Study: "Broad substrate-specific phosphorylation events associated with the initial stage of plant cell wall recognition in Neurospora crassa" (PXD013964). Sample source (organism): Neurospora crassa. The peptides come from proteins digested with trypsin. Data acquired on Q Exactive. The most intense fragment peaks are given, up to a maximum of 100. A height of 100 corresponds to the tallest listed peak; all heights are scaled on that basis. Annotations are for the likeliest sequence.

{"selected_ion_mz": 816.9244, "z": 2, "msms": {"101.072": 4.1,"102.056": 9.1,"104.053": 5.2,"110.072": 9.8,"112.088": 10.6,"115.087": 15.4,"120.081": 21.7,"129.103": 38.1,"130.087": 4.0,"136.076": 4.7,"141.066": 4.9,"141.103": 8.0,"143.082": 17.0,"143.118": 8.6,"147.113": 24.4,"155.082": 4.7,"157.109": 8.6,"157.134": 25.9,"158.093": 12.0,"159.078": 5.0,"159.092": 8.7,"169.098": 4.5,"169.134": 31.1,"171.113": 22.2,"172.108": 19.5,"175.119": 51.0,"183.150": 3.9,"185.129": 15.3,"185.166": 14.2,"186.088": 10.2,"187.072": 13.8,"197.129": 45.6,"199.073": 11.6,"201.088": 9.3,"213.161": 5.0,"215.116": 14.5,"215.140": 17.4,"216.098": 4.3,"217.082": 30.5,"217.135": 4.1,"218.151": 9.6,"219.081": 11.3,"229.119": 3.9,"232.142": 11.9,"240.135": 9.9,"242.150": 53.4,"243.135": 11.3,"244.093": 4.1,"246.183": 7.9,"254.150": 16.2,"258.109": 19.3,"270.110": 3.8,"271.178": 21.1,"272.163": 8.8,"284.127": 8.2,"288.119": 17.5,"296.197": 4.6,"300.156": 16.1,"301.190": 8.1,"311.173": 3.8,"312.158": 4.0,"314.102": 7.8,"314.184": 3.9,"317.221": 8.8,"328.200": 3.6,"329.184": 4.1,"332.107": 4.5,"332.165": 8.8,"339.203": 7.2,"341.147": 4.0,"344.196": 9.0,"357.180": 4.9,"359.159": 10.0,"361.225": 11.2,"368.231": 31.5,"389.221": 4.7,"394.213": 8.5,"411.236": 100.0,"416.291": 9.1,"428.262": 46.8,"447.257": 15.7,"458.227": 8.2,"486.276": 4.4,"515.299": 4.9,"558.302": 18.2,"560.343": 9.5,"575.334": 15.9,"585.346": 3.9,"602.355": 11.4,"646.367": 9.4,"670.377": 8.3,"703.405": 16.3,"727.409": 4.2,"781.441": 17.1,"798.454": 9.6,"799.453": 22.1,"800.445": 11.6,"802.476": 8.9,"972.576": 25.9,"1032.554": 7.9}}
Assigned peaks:
129.103  y1-H2O
972.576  y10
147.113  y1
799.453  y8-NH3
258.109  b3
143.082  b2
703.405  y7
115.087  a2
602.355  y6
359.159  b4
416.291  y4
102.056  Imm-E
317.221  y3
246.183  y2
130.087  y1-NH3
341.147  b4-H2O
Likeliest peptide: AADTDSVGVITGEVAVK at M+1 [90%]
PTMs: none
Calculated mass: 1630.8414 Da
Share of listed intensity explained: 18%
Bonds covered: 10 of 16
Neutral mass: 1631.834 Da (M+1 peak)
Residues whose order the peaks leave open: D5-V7, G8-I10, G12-E13